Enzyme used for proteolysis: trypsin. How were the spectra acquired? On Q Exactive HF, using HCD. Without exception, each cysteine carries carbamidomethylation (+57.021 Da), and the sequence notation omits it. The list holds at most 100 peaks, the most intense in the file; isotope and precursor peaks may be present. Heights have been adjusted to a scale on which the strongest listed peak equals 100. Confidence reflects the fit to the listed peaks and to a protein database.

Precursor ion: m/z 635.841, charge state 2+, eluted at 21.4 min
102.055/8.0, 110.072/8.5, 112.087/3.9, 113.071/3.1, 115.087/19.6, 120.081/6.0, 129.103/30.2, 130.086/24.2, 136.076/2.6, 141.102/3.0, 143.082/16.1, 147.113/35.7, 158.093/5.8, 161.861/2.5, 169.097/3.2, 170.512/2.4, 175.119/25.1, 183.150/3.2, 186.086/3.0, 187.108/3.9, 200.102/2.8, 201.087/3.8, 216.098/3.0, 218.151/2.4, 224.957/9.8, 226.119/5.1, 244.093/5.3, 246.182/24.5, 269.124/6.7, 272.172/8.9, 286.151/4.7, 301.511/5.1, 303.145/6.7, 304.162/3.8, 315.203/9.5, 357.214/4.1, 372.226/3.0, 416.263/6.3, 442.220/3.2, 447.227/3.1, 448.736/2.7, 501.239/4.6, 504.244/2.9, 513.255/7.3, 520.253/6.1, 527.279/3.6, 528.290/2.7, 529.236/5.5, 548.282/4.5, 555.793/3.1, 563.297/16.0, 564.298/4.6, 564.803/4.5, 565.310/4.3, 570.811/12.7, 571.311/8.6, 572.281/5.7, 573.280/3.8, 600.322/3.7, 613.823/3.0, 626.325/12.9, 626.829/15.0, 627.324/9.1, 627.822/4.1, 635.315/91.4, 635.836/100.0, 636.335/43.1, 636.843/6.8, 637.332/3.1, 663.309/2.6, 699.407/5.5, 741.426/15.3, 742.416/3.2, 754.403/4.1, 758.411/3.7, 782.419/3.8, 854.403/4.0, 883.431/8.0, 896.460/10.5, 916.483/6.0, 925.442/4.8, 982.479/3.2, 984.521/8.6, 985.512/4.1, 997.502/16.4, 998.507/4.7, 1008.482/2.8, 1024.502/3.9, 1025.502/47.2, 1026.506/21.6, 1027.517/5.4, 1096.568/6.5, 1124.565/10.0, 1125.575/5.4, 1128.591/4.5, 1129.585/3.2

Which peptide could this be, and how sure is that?
* AAGSERPLNEVK	almost certain, 99%

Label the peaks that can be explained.
- y1, 147.113
- y2, 246.182
- y6, 699.407
- y10, 1128.591
- y11++, 600.322
- b2, 143.082
- b3, 200.102
- b6, 572.281
- b8, 782.419
- b9, 896.460
- b9++, 448.736
- b10, 1025.502
- b10++, 513.255
- b11, 1124.565
- y1-H2O, 129.103
- y1-NH3, 130.086
- y3-H2O, 357.214
- y10-H2O++, 555.793
- b4-H2O, 269.124
- b10-NH3, 1008.482
- b10-H2O++, 504.244
- a2, 115.087
- a10, 997.502
- p-H2O++, 626.829
- int(AGS), 216.098
- int(NE), 244.093
- int(ER), 286.151
- E immonium, 102.055
- R-NH3 immonium, 112.087
- b6 13C, 573.280
- a10 13C, 998.507
- b10 13C, 1026.506
- b10 13C2, 1027.517
- b11 13C, 1125.575
- y10 13C, 1129.585

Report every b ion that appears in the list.
b2, b3, b6, b8, b9, b10 and b11.

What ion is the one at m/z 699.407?
The ion y6 gives the peak at m/z 699.407; it corresponds to the last 6 residues (PLNEVK), charge 1+.

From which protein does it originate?
Helix-turn-helix domain-containing protein (OGH68_20745, A0ABY6IBR2), residues 2 to 13.